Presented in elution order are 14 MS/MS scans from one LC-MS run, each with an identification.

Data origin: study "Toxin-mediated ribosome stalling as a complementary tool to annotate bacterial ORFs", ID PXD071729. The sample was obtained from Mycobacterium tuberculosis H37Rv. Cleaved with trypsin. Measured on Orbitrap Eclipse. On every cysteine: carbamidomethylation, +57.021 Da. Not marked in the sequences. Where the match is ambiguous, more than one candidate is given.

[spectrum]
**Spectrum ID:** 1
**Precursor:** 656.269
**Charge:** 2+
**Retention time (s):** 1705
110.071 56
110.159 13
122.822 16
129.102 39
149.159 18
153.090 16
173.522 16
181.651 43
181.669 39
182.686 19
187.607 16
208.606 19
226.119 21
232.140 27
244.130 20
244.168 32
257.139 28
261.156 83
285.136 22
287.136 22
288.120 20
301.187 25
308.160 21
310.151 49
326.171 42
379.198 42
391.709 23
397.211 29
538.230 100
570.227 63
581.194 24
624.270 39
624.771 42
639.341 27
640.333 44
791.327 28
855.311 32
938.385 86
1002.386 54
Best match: TAHFCSM(+15.99)CGPK
How sure: almost certain, 99%
Alternative assignments: none
Mods: oxidation on M7; Neutral mass: 1310.523 Da
What each peak is: 538.23 y9-CH4SO²⁺, 938.39 y8-CH4SO, 570.23 y9²⁺, 110.07 immonium H, 1002.39 y8, 310.15 b3, 624.77 precursor-CH4SO²⁺ iso1, 129.10 y1-H2O, 624.27 precursor-CH4SO²⁺, 855.31 y7, 244.17 y2, 301.19 y3

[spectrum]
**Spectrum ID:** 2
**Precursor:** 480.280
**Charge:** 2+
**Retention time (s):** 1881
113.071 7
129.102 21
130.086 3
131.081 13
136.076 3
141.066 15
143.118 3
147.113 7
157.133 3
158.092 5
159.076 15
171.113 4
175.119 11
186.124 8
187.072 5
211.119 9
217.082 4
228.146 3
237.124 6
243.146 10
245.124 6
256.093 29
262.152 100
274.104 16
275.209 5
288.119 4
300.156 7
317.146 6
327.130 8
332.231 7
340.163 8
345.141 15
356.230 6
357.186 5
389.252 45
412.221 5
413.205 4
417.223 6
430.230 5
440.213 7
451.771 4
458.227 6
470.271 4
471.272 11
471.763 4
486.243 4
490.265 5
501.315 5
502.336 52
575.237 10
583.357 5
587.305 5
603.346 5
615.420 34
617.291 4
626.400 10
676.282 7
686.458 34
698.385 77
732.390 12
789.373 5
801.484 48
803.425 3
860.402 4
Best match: GTDALIGGKK
How sure: almost certain, 99%
Alternative assignments: none
Mods: none; Neutral mass: 958.545 Da
What each peak is: 502.34 y5, 801.48 y8, 389.25 y4, 686.46 y7, 615.42 y6, 256.09 b3-H2O, 129.10 y1-H2O, 274.10 b3, 345.14 b4, 141.07 b2-H2O, 159.08 b2, 131.08 a2, 471.27 precursor-H2O²⁺, 243.15 GGK internal, 327.13 b4-H2O, 186.12 GK internal, 332.23 y3, 147.11 y1, 300.16 DAL internal, 440.21 b5-H2O, 356.23 IGGK internal, 458.23 b5, 317.15 a4, 430.23 a5, 187.07 DA internal, 275.21 y2, 217.08 TD internal, 451.77 y9²⁺, 171.11 IG internal, 288.12 TDA internal, 471.76 precursor-NH3²⁺, 130.09 y1-NH3, 143.12 IG-CO internal
Likely also present: AREILDSR (2+), giving 175.12 y1, 228.15 b2, 262.15 y2, 357.19 b3, 470.27 b4, 490.27 y4, 583.36 b5, 603.35 y5, 698.39 b6, 732.39 y6

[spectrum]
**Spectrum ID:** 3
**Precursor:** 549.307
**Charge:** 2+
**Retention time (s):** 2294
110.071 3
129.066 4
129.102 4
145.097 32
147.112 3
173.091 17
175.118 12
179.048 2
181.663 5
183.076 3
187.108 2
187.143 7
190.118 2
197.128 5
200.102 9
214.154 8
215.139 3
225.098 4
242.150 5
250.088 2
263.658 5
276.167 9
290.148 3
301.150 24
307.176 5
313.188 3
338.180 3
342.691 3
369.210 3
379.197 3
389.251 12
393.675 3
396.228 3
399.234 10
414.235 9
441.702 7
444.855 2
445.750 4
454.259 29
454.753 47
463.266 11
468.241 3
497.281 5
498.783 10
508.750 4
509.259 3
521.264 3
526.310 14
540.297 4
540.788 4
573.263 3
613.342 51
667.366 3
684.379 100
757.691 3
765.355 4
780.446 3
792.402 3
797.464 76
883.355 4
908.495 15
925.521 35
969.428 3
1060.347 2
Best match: TAQLASHLTR
How sure: almost certain, 99%
Alternative assignments: none
Mods: none; Neutral mass: 1096.599 Da
What each peak is: 684.38 y6, 797.46 y7, 613.34 y5, 454.75 y8-NH3²⁺, 925.52 y8, 145.10 a2, 454.26 y8-H2O²⁺, 301.15 b3, 173.09 b2, 908.50 y8-NH3, 526.31 y4, 389.25 y3, 175.12 y1, 463.27 y8²⁺, 498.78 y9²⁺, 399.23 y7²⁺, 200.10 AQ internal, 276.17 y2, 414.24 b4, 214.15 QL-CO internal, 187.14 LT-CO internal, 197.13 LT-H2O internal, 242.15 QL internal, 307.18 y5²⁺, 540.30 precursor-H2O²⁺, 225.10 SH internal, 540.79 precursor-NH3²⁺, 396.23 b4-H2O, 342.69 y6²⁺, 313.19 AQL internal, 110.07 immonium H, 468.24 b5-NH3, 215.14 LT internal, 338.18 SHL internal

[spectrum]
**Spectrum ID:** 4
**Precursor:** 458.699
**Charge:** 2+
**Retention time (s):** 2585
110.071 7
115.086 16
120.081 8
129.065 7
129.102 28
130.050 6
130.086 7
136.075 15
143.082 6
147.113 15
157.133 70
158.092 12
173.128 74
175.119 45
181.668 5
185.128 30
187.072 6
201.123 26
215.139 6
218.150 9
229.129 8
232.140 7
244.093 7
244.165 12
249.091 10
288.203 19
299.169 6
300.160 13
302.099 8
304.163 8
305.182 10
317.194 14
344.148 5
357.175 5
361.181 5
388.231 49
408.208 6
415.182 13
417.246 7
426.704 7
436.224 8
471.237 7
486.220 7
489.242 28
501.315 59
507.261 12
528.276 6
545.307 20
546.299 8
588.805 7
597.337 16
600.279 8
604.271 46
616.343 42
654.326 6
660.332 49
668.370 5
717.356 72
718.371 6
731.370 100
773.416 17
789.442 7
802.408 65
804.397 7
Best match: M(+15.99)DFAMSAK
How sure: highly likely, 90%
Alternative assignments: none
Mods: oxidation on M1; Neutral mass: 915.383 Da
What each peak is: 129.10 y1-H2O, 201.12 y2-NH3, 147.11 y1, 507.26 y5, 305.18 y3, 218.15 y2, 120.08 immonium F, 436.22 y4, 130.09 y1-NH3, 654.33 y6
Likely also present: LADDIAAAR (2+), giving 175.12 y1, 185.13 b2, 317.19 y3, 388.23 y4, 415.18 b4, 501.32 y5, 616.34 y6, 731.37 y7, 802.41 y8

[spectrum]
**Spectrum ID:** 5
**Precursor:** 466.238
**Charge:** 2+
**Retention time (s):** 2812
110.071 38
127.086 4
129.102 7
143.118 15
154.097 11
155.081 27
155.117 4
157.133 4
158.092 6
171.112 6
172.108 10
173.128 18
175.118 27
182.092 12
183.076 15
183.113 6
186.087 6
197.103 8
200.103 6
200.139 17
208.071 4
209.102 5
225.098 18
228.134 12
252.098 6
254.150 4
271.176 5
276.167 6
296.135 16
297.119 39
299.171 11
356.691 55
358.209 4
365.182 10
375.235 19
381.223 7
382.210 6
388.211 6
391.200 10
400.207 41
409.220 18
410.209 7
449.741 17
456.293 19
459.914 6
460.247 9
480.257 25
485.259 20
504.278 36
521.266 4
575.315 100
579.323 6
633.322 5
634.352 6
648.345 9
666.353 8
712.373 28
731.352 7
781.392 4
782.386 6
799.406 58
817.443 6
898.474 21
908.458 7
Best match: SICDPALR
How sure: highly likely, 90%
Alternative assignments: none
Mods: only the fixed ones; Neutral mass: 930.461 Da
What each peak is: 175.12 y1, 456.29 y4, 173.13 a2, 731.35 y6, 183.11 b2-H2O, 158.09 y1-NH3, 271.18 y2-NH3
Likely also present: QANLAVSHAESIR (3+), giving 200.10 b2, 375.24 y3, 504.28 y4, 575.32 y5, 712.37 y6, 799.41 y7, 898.47 y8

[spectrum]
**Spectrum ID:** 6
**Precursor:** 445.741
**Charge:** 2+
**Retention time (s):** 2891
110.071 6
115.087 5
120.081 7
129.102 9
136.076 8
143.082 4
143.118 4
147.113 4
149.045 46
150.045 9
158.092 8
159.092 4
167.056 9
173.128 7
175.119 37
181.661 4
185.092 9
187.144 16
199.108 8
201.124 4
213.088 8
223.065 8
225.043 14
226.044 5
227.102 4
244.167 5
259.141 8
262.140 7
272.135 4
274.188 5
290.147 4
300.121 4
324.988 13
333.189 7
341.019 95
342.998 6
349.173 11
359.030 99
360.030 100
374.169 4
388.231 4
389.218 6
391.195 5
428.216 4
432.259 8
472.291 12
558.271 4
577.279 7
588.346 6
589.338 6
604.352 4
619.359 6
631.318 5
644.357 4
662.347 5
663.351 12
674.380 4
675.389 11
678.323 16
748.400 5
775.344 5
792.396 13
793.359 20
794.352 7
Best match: AAEFPVTR
How sure: highly likely, 90%
Alternative assignments: none
Mods: none; Neutral mass: 889.467 Da
What each peak is: 175.12 y1, 472.29 y4, 158.09 y1-NH3, 259.14 y2-NH3, 120.08 immonium F, 619.36 y5, 115.09 a2, 748.40 y6, 143.08 b2

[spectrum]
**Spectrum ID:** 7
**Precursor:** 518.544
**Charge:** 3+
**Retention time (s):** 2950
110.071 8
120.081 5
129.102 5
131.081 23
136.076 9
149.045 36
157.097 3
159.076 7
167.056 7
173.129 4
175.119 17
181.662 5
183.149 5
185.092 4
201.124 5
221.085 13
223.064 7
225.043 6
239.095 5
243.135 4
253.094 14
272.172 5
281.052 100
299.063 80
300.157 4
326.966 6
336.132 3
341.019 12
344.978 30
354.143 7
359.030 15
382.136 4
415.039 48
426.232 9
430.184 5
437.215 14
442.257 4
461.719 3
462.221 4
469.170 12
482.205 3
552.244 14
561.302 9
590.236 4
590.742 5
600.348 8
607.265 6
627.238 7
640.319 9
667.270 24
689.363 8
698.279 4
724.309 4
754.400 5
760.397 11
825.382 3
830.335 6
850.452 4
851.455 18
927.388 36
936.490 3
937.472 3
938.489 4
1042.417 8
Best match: SASEHDPYDDFDR
How sure: almost certain, 99%
Alternative assignments: none
Mods: none; Neutral mass: 1552.610 Da
What each peak is: 927.39 y7, 667.27 y5, 131.08 a2, 175.12 y1, 552.24 y4, 437.22 y3, 469.17 SEHD internal, 136.08 immonium Y, 110.07 immonium H, 1042.42 y8, 354.14 SEH internal, 627.24 b6, 159.08 b2, 830.34 y6, 120.08 immonium F, 590.74 y9²⁺ iso1, 590.24 y9²⁺, 382.14 EHD internal, 698.28 y11²⁺, 336.13 SEH-H2O internal

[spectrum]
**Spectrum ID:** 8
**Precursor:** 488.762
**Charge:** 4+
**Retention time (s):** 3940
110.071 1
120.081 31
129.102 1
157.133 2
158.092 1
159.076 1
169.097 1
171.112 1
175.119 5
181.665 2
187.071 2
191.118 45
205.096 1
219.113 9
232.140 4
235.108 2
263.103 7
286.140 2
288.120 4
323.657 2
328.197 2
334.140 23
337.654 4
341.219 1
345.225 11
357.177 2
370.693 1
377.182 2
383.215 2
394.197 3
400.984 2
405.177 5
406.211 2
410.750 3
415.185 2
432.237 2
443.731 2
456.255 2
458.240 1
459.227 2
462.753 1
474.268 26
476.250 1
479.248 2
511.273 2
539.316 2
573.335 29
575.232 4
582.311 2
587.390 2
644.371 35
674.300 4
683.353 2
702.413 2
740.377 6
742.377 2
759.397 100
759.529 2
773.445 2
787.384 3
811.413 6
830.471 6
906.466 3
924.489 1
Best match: AHNHDVLVAALAGTAQHAR
How sure: highly likely, 90%
Alternative assignments: none
Mods: none; Neutral mass: 1951.019 Da
What each peak is: 811.41 y8, 740.38 y7, 175.12 y1, 288.12 b5²⁺, 337.65 b6²⁺, 674.30 b6, 575.23 b5, 787.38 b7, 394.20 b7²⁺, 582.31 y5, 406.21 y8²⁺, 479.25 b9²⁺, 443.73 b8²⁺, 383.22 y3, 511.27 y4, 683.35 y6, 370.69 y7²⁺, 158.09 y1-NH3, 110.07 immonium H, 462.75 y9²⁺
Likely also present: AFDAVELGR (2+), giving 219.11 b2, 232.14 y2, 334.14 b3, 345.23 y3, 405.18 b4, 474.27 y4, 573.34 y5, 644.37 y6, 759.40 y7, 906.47 y8

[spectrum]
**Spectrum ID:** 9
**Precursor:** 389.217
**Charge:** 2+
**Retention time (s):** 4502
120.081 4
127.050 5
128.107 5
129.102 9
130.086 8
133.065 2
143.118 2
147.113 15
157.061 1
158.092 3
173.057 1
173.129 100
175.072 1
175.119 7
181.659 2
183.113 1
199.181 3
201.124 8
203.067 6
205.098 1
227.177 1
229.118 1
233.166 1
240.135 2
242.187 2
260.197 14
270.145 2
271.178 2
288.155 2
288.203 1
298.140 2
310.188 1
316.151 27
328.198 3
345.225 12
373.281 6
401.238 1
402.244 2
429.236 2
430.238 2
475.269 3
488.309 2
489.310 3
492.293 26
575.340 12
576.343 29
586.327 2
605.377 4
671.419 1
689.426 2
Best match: GDIFGLR
How sure: almost certain, 99%
Alternative assignments: none
Mods: none; Neutral mass: 776.419 Da
What each peak is: 492.29 y4, 345.23 y3, 175.12 y1, 120.08 immonium F, 605.38 y5, 158.09 y1-NH3, 475.27 y4-NH3, 328.20 y3-NH3, 271.18 y2-NH3, 288.20 y2, 173.06 b2
Likely also present: SLSDLLK (2+), giving 147.11 y1, 201.12 b2, 260.20 y2, 288.16 b3, 373.28 y3, 488.31 y4, 575.34 y5

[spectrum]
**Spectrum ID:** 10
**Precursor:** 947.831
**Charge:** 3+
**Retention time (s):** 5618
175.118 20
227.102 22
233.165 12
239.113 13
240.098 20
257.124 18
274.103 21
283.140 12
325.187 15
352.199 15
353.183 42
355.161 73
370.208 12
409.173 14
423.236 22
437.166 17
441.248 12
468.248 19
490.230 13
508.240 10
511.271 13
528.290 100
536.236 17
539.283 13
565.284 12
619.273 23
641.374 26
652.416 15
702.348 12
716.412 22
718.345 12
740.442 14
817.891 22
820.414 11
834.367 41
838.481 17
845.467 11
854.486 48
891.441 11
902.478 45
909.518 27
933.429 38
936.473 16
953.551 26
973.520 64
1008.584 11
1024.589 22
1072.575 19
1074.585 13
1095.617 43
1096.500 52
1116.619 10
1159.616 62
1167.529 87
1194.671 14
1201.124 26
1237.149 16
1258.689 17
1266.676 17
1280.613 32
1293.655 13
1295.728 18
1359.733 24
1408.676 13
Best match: QQLAPGQMVHGIVTDGGQAVNVIPGQAR
How sure: highly likely, 90%
Alternative assignments: none
Mods: none; Neutral mass: 2840.471 Da
What each peak is: 528.29 y5, 854.49 y8, 353.18 b3-NH3, 641.37 y6, 1201.12 y24²⁺, 953.55 y9, 1359.73 b13, 423.24 b4-H2O, 1024.59 y10, 175.12 y1, 240.10 b2-NH3, 257.12 b2, 352.20 b3-H2O, 740.44 y7, 239.11 b2-H2O, 370.21 b3, 283.14 PGQ internal, 565.28 b11-H2O²⁺, 441.25 b4
Likely also present: TGDYVTVSVAGEPVM(+15.99)VVR (2+), giving 274.10 b3, 437.17 b4, 536.24 b5, 716.41 y6, 902.48 y8, 973.52 y9, 1072.58 y10, 1159.62 y11, 1258.69 y12

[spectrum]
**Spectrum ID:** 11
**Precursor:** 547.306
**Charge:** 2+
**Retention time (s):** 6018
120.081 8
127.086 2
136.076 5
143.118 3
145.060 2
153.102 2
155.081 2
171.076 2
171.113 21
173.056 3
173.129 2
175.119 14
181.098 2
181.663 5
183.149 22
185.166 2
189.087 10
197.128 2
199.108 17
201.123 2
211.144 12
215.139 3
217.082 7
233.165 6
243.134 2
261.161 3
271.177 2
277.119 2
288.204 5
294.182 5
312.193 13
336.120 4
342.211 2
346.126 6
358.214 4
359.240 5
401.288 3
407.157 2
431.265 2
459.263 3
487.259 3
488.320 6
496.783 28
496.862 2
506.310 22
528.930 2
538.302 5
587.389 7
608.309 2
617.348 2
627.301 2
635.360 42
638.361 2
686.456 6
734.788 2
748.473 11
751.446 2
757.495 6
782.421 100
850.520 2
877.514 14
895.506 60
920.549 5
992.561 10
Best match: TPLFEFAIR
How sure: almost certain, 99%
Alternative assignments: none
Mods: none; Neutral mass: 1092.597 Da
What each peak is: 782.42 y6, 895.51 y7, 496.78 y8²⁺, 506.31 y4, 183.15 PL-CO internal, 171.11 a2, 199.11 b2, 175.12 y1, 312.19 b3, 211.14 PL internal, 992.56 y8, 120.08 immonium F, 233.17 LF-CO internal, 294.18 b3-H2O, 538.30 precursor-H2O²⁺, 359.24 y3, 288.20 y2, 358.21 PLF internal, 487.26 PLFE internal, 459.26 b4, 261.16 LF internal, 277.12 FE internal, 342.21 y3-NH3, 271.18 y2-NH3, 617.35 y5-H2O, 181.10 b2-H2O, 431.27 a4

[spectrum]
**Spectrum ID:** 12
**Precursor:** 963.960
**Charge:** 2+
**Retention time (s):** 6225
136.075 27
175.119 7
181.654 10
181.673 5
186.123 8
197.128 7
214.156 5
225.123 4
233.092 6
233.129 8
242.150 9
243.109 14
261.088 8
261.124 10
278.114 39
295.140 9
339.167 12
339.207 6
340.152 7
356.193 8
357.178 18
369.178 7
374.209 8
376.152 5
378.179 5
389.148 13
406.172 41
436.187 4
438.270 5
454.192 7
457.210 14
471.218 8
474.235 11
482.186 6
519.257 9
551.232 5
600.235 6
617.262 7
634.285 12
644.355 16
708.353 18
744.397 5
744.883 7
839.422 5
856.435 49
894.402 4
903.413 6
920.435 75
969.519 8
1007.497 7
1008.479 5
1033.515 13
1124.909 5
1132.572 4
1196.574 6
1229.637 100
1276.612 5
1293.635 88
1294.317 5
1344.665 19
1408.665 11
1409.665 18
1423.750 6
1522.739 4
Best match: YNQLDPYLPDLLM(+15.99)CR
How sure: almost certain, 99%
Alternative assignments: none
Mods: oxidation on M13; Neutral mass: 1925.905 Da
What each peak is: 1229.64 y10-CH4SO, 1293.64 y10, 920.44 y7, 856.44 y7-CH4SO, 406.17 b3, 278.11 b2, 136.08 immonium Y, 1344.67 y11-CH4SO, 1409.67 y11 iso1, 357.18 QLD internal, 708.35 y5, 644.36 y5-CH4SO, 243.11 NQ internal, 389.15 b3-NH3, 1033.52 y8, 634.29 b5, 1408.67 y11, 261.12 PY internal, 519.26 b4, 242.15 QL internal, 471.22 NQLD internal, 233.13 PY-CO internal, 969.52 y8-CH4SO, 374.21 PYL internal, 261.09 b2-NH3, 356.19 NQL internal, 617.26 b5-NH3, 175.12 y1, 903.41 y7-NH3, 482.19 y3, 1196.57 y9, 378.18 a3, 214.16 QL-CO internal, 1276.61 y10-NH3, 376.15 DPY internal, 894.40 b7

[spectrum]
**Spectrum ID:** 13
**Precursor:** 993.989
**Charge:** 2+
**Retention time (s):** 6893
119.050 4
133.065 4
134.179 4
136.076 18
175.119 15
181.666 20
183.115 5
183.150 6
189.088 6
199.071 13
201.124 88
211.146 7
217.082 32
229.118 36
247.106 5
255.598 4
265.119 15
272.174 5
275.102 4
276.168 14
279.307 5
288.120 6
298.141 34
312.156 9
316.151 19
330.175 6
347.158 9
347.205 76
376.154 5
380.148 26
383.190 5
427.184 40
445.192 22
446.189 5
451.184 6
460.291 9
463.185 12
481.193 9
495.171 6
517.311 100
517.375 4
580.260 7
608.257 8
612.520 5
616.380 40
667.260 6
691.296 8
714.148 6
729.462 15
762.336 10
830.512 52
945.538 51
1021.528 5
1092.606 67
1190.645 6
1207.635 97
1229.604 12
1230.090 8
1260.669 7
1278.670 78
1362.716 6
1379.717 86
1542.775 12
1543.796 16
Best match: DISEYTADFDTLVGIATR
How sure: almost certain, 99%
Alternative assignments: none
Mods: none; Neutral mass: 1985.963 Da
What each peak is: 517.31 y5, 1207.64 y11, 201.12 a2, 1379.72 y13, 1278.67 y12, 347.21 y3, 1092.61 y10, 830.51 y8, 945.54 y9, 616.38 y6, 427.18 b4-H2O, 229.12 b2, 298.14 b3-H2O, 217.08 SE internal, 380.15 SEY internal, 445.19 b4, 316.15 b3, 136.08 immonium Y, 729.46 y7, 175.12 y1, 265.12 YT internal, 276.17 y2, 199.07 SE-H2O internal, 1542.78 y14, 762.34 b7-H2O, 481.19 SEYT internal, 460.29 y4, 691.30 b6-H2O, 608.26 b5, 1260.67 y12-H2O, 580.26 a5, 451.18 YTAD internal, 288.12 TAD internal, 189.09 SE-CO internal, 330.18 y3-NH3, 247.11 YT-H2O internal

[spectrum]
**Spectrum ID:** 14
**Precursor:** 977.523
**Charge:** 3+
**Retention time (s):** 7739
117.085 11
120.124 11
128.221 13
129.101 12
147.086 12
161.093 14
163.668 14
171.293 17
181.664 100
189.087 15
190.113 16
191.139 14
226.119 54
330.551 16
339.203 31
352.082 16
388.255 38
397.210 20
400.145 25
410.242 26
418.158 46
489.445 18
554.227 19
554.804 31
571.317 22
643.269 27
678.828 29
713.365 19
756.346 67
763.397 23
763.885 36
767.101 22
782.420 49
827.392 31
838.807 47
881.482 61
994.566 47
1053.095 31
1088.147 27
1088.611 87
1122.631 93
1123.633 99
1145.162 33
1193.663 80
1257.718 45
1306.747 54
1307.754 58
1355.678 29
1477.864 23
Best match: TSGGDPQLAQATLDVAVLAGAIVHAADLGAK
How sure: highly likely, 90%
Alternative assignments: none
Mods: none; Neutral mass: 2929.547 Da
What each peak is: 1123.63 y12 iso1, 1122.63 y12, 1193.66 y13, 756.35 b8, 881.48 y9, 1307.75 y14 iso1, 1306.75 y14, 782.42 y8, 994.57 y10, 418.16 b5, 388.26 y4, 339.20 PQL internal, 827.39 b9, 643.27 b7, 410.24 PQLA internal, 400.15 b5-H2O, 189.09 b2, 161.09 a2, 129.10 y1-H2O